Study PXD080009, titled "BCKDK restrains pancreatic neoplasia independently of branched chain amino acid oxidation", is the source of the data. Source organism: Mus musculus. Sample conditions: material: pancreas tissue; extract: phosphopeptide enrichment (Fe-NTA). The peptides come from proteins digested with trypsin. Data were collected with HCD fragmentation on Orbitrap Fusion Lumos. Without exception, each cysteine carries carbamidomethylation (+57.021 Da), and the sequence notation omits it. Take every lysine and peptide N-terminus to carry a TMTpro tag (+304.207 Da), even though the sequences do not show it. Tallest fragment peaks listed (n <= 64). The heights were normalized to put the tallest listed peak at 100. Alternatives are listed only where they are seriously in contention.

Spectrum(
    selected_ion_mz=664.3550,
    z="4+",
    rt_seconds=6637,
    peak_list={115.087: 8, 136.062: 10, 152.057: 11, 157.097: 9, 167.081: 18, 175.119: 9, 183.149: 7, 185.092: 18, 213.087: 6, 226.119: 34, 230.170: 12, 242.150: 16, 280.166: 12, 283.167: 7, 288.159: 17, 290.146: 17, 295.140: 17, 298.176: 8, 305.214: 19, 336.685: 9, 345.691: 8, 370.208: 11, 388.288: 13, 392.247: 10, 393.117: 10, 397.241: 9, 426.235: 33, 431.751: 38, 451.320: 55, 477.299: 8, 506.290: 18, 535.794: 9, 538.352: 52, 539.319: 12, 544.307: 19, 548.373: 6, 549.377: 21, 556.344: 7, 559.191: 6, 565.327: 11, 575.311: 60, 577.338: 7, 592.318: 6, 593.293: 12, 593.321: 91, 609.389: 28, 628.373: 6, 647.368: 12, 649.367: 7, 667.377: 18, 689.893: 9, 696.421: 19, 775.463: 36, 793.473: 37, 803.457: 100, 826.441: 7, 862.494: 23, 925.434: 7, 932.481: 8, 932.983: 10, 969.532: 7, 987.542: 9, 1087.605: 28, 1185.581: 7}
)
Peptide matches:
#1 SNSPLPSIQLQPQS[Phospho]PSASK	near certain, 99%
Mods: phosphorylation on S14; Mass error: -2.4 ppm; Intensity explained: 76%; Bonds covered: 11 of 18; Protein match: Protocadherin 1 (Pcdh1, F7BJK1); Protein positions: 810-828; Taxon: Mus musculus; Precursor neutral mass: 2653.391 Da; Order taken from the database: P4-L5, P6-S7, I8-Q11, P12-S14
Fragment matches: b5 = 803.457, b3 = 593.321, b3-H2O = 575.311, y1 = 451.320, y2 = 538.352, y6-H3PO4^2 = 431.751, y5 = 793.473, y5-H2O = 775.463, internal QP = 226.119, internal PSIQ = 426.235, y8-H3PO4 = 1087.605, y3 = 609.389, y6-H3PO4 = 862.494, y4 = 696.421, tag ion = 305.214, y8-H3PO4^2 = 544.307, b2 = 506.290, internal SP-H2O = 167.081, internal PSIQLQ = 667.377, internal SP = 185.092, internal IQ = 242.150, y8^2 = 593.293, internal PSIQL = 539.319, internal SPL-H2O = 280.166, a3 = 565.327, internal QLQ = 370.208, internal PQS[Phospho] = 393.117, b1 = 392.247, y5^2 = 397.241, internal SP-CO = 157.097, b7 = 987.542, internal SPL = 298.176, y8 = 1185.581, b7-H2O = 969.532